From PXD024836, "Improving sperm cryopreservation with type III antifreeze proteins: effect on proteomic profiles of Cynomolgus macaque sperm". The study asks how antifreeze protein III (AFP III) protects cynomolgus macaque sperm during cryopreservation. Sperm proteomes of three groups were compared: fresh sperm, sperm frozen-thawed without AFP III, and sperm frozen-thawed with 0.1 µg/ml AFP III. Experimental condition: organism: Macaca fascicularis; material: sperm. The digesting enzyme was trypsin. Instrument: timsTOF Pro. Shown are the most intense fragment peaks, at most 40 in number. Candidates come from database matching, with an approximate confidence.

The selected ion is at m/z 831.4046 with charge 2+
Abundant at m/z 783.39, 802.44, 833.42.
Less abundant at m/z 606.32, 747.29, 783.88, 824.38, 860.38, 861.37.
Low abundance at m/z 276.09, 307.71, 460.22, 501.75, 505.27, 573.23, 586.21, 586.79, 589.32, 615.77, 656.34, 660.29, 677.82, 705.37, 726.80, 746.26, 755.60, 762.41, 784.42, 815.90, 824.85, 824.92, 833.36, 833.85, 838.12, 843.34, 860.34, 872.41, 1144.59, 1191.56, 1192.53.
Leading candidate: (-18.01)-EYDKDNIPVTVMQK, 0.35
Precursor neutral mass: 1660.795 Da
Annotated peaks: 460.22 TVMQ internal | 505.27 y4 | 606.32 y5 | 656.34 PVTVMQ internal | 747.29 b6 | 802.44 y7 | 843.34 b7-NH3 | 860.38 b7 | 1144.59 y10